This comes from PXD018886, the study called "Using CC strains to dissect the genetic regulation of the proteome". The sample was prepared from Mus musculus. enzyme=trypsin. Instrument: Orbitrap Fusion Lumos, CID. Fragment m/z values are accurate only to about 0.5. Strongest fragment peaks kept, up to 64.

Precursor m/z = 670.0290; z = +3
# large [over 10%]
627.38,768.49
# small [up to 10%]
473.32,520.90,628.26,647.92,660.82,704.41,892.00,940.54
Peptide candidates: {"GAPPSSNIEDFHGLLPK[TMT6plex]": "fairly confident, 90%"}
PTMs: a TMT 6/10/11-plex tag on K17 | Mass error: +1.2 ppm | Matched intensity: 15% | Bonds covered: 2 of 16 | Measured neutral mass: 2007.065 Da | Order not fixed by the main ion series: G1-P3, P4-L15, P16-K17
Fragment assignments: b15^2 at 768.49, y14^2 at 892.00, y2 at 473.32